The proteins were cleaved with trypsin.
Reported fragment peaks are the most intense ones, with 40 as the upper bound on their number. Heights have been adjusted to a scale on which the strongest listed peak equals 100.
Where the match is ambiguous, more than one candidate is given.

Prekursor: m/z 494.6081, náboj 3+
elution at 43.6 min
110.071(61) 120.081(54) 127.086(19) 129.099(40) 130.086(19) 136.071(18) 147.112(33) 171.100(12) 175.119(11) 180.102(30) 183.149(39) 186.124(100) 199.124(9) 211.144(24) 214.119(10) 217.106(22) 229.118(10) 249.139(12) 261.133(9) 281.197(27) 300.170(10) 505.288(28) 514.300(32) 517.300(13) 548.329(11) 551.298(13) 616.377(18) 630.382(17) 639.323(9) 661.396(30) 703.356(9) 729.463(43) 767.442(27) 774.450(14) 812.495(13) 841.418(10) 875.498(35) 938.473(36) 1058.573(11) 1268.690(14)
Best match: NVPLYQHLADLAK (confidence 99%)
Modifications: none; Elemental formula: C68H108N18O19; Error: -0.9 ppm; Backbone bonds with an ion: 6 of 12; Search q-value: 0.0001; Observed mass: 1480.802 Da; Stretches of unproven order: N1-V2, P3-L4, Y5-Q6, A9-A12
Peaks accounted for:
110.071(61)[imm H] 120.081(54)[n/a] 127.086(19)[n/a] 129.099(40)[n/a] 130.086(19)[y1-17] 136.071(18)[n/a] 147.112(33)[y1] 171.100(12)[n/a] 175.119(11)[n/a] 180.102(30)[n/a] 183.149(39)[n/a] 186.124(100)[a2] 199.124(9)[n/a] 211.144(24)[n/a] 214.119(10)[b2] 217.106(22)[n/a] 229.118(10)[n/a] 249.139(12)[n/a] 261.133(9)[n/a] 281.197(27)[n/a] 300.170(10)[n/a] 505.288(28)[n/a] 514.300(32)[n/a] 517.300(13)[y5] 548.329(11)[n/a] 551.298(13)[n/a] 616.377(18)[n/a] 630.382(17)[y6] 639.323(9)[internal PLYQH] 661.396(30)[n/a] 703.356(9)[n/a] 729.463(43)[n/a] 767.442(27)[y7] 774.450(14)[n/a] 812.495(13)[n/a] 841.418(10)[n/a] 875.498(35)[n/a] 938.473(36)[n/a] 1058.573(11)[y9] 1268.690(14)[y11]